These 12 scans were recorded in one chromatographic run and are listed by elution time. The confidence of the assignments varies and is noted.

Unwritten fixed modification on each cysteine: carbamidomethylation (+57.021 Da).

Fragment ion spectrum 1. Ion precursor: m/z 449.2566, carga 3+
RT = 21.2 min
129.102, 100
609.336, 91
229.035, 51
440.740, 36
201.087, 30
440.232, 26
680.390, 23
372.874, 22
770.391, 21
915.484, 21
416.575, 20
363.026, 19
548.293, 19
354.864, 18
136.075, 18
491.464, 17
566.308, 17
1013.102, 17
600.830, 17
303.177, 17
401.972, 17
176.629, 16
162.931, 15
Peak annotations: -
Possible identities: no peptide assigned
Observed mass: 1344.748 Da

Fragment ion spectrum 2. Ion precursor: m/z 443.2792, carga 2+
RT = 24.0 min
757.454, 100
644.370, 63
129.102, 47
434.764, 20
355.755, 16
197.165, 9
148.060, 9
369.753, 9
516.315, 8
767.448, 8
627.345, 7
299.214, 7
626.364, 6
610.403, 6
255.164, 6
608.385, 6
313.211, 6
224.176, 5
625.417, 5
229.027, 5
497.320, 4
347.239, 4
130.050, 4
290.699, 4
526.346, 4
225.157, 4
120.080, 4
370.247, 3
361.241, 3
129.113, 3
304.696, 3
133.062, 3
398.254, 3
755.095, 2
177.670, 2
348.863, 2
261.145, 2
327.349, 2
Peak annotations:
- y1 +E, 148.060
- y2 +L, 261.145
- y4 +RV, 516.315
- y5 +Q, 644.370
- y6 +L, 757.454
- b3 +KLQ, 370.247
- b4 +R, 526.346
- b5 +V, 625.417
- b5^2+, 313.211
- b6^2+ +L, 369.753
- y1-H2O, 130.050
- y5-H2O, 626.364
- y5-NH3, 627.345
- b2-H2O, 224.176
- b2-NH3, 225.157
- b4-NH3^2+, 255.164
- b5-NH3, 608.385
- b5-NH3^2+, 304.696
- b6-NH3^2+, 361.241
- precursor-NH3^2+, 434.764
- LQR internal, 398.254
- LQRV internal, 497.320
- imm R, 129.113
Possible identities: {"KLQRVLE": "fairly confident"}
PTMs: none; Elemental formula: C39H72N12O11; Explained intensity: 70%; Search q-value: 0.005; Protein's organism: Homo sapiens; Observed mass: 884.544 Da

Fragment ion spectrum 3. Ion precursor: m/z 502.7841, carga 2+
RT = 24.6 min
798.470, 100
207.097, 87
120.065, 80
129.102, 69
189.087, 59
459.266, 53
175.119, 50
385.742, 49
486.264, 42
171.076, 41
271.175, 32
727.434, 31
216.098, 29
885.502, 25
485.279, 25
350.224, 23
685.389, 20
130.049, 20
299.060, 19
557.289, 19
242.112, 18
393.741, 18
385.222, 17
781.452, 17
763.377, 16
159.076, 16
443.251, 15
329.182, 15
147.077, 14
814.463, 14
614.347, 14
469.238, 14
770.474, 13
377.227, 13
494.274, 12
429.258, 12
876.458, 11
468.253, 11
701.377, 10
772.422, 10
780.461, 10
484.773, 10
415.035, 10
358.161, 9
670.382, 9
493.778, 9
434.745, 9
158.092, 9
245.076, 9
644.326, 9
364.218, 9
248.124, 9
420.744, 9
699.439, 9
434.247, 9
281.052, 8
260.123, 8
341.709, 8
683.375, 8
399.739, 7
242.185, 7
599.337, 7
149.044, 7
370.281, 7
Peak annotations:
- y1 +T, 120.065
- y2 +S, 207.097
- y7, 763.377
- y8 +L, 876.458
- b2 +KL, 242.185
- b3 +K, 370.281
- b5 +DE, 614.347
- b6 +L, 727.434
- b6^2+, 364.218
- b7 +A, 798.470
- b7^2+, 399.739
- b8 +S, 885.502
- b8^2+, 443.251
- y2-H2O, 189.087
- y3-H2O, 260.123
- b7-H2O, 780.461
- b7-NH3, 781.452
- b8-H2O^2+, 434.247
- b8-NH3^2+, 434.745
- a6, 699.439
- a7, 770.474
- precursor-H2O^2+, 493.778
- precursor-NH3^2+, 494.274
- AS internal, 159.076
- DE internal, 245.076
- DEL internal, 358.161
Possible identities: {"KLKDELAST": "fairly confident"}
PTMs: none; Elemental formula: C43H77N11O16; Explained intensity: 44%; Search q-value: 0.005; Protein's organism: Homo sapiens; Observed mass: 1003.554 Da

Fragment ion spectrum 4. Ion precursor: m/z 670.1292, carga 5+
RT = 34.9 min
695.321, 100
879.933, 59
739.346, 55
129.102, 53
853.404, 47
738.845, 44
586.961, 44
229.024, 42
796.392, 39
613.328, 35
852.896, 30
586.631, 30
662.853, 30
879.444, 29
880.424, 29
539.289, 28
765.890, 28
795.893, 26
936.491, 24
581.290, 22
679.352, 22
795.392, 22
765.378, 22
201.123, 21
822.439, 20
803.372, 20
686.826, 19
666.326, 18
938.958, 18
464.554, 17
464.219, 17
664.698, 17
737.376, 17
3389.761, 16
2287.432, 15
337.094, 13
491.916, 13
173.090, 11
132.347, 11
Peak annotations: -
Possible identities: unassigned
Observed mass: 3345.610 Da

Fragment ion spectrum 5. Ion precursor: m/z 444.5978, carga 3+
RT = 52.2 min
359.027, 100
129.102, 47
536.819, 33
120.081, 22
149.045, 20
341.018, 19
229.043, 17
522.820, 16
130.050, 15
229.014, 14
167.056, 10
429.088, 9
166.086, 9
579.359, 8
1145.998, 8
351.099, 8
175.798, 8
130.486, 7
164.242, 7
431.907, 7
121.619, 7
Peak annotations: -
Possible identities: unassigned
Observed mass: 1330.772 Da

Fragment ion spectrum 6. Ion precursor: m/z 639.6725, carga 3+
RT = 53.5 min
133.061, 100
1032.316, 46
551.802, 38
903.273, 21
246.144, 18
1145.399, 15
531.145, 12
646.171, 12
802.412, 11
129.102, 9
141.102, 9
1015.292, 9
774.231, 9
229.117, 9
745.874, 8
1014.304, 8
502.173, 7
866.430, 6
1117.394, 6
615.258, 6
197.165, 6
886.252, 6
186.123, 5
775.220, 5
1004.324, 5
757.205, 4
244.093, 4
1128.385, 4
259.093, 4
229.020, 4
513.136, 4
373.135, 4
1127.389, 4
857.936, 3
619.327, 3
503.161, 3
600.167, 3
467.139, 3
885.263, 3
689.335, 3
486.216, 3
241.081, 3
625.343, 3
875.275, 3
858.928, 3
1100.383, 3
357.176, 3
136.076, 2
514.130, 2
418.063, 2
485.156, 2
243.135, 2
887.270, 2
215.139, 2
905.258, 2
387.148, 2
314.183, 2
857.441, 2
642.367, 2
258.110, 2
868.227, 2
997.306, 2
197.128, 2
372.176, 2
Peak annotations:
- y12^2+, 745.874
- y13^2+ +L, 802.412
- y14^2+ +Q, 866.430
- b2 +KG, 186.123
- b3 +Q, 314.183
- y2-H2O, 258.110
- y2-NH3, 259.093
- y3-H2O, 387.148
- y4-H2O, 486.216
- y14-H2O^2+, 857.441
- y14-NH3^2+, 857.936
Possible identities: {"KGQLEDLEKMLKVEQE": "tentative"}
Observed mass: 1915.996 Da

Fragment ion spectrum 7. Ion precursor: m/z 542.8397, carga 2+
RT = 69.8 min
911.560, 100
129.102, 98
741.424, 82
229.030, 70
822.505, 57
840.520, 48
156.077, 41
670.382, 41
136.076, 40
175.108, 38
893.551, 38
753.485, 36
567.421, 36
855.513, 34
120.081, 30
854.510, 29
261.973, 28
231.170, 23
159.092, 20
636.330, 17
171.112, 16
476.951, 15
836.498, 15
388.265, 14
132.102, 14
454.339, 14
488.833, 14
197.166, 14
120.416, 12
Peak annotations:
- y1 +L, 132.102
- y2 +V, 231.170
- b8, 670.382
- b9 +A, 741.424
- b10 +L, 854.510
- b10-H2O, 836.498
Possible identities: {"KAVASAAAALVL": "fairly confident"}
PTMs: none; Elemental formula: C49H89N13O14; Explained intensity: 20%; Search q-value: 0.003; Protein's organism: Homo sapiens; Observed mass: 1083.665 Da

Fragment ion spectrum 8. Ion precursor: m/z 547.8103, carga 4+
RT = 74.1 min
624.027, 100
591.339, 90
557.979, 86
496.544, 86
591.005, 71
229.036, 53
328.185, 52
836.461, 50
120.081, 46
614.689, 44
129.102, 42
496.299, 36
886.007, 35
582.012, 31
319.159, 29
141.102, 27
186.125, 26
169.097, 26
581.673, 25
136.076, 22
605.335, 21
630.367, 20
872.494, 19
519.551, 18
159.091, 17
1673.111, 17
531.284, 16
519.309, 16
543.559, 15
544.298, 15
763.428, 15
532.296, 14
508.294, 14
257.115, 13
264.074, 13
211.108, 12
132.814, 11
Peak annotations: -
Possible identities: unidentified
Observed mass: 2187.212 Da

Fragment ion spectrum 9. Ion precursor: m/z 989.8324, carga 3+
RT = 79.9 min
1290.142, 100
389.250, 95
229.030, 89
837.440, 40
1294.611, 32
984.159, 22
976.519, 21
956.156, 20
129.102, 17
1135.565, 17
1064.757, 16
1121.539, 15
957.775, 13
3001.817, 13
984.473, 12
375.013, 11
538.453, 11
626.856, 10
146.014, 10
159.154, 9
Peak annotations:
- y3 +IRT, 389.250
- y14^2+, 837.440
- y20^2+, 1121.539
- b14, 1294.611
- b22^2+, 1135.565
- b25^2+ +PPD, 1290.142
- b19-H2O^2+, 984.473
- precursor-NH3^3+, 984.159
Possible identities: {"[Acetyl]-SGGGVIRGPAGNNDCRIYVGNLPPDIRT": "tentative"}
Observed mass: 2966.475 Da

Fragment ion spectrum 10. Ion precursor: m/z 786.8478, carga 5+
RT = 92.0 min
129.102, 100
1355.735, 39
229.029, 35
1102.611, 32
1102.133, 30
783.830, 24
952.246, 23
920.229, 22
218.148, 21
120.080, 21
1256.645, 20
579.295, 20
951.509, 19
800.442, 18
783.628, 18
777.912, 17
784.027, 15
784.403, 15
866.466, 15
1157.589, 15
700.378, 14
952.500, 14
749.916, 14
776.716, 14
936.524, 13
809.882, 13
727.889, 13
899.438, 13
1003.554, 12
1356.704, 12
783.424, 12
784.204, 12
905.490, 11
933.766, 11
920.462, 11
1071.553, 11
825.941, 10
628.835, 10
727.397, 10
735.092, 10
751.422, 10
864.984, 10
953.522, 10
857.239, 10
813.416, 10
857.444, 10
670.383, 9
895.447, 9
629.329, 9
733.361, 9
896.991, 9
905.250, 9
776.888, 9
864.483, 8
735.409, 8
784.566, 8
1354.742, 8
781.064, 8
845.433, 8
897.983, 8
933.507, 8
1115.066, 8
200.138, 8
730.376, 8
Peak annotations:
- y8, 936.524
- y16^2+, 896.991
- y17^2+ +I, 953.522
- y20^2+ +PTV, 1102.133
- y20^3+, 735.092
- b2 +KA, 200.138
- b14^2+, 700.378
- b15^2+ +V, 749.916
- b16^2+ +T, 800.442
- b17^2+ +K, 864.483
- b8-NH3, 727.397
- precursor-NH3^5+, 783.424
- imm F, 120.080
- precursor-NH3^5+ iso1, 783.628
- precursor-NH3^5+ iso2, 783.830
- precursor-NH3^5+ iso3, 784.027
- b17^2+ iso1, 864.984
Possible identities: {"KALGVGFATRQVGNVTKPTVIISQEGDKVVIRTLSTF": "tentative"}
Observed mass: 3929.203 Da

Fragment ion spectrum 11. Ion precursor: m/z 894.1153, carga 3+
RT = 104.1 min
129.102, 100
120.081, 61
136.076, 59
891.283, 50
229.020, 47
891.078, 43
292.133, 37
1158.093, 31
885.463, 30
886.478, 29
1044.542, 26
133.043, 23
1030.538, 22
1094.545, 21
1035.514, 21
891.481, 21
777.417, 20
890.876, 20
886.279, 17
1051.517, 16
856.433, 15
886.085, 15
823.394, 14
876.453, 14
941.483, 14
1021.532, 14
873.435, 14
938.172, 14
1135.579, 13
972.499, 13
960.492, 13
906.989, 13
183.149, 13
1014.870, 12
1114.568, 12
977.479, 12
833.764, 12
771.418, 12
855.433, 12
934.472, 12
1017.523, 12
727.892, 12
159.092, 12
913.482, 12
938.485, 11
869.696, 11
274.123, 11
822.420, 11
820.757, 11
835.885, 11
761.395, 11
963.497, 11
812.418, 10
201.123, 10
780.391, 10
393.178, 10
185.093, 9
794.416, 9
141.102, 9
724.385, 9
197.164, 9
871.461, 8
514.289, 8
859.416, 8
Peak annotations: -
Possible identities: no confident match
Observed mass: 2679.324 Da

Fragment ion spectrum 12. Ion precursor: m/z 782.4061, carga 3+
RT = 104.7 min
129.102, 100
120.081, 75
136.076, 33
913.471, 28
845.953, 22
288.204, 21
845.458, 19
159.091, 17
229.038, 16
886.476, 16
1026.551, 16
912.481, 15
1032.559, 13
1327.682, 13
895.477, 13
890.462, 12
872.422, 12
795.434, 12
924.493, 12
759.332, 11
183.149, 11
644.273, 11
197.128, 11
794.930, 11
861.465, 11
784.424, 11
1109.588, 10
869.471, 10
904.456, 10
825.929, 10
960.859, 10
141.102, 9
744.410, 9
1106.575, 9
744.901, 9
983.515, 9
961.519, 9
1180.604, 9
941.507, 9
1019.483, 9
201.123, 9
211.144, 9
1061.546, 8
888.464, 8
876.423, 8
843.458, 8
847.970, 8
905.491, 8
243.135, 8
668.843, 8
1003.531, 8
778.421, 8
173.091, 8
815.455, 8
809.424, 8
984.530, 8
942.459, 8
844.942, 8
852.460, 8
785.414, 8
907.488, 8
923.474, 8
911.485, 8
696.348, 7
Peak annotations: -
Possible identities: not identified
Observed mass: 2344.196 Da

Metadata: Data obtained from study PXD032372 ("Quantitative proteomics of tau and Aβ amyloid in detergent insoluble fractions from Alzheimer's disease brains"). This one is from Homo sapiens. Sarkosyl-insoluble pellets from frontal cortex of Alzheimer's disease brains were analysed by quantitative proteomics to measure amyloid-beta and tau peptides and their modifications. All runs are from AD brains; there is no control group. The sample: material: frontal cortex; clinical group: Alzheimer's disease. Protease for the digest: Lys-N. MS/MS on Orbitrap Eclipse, fragmentation by HCD.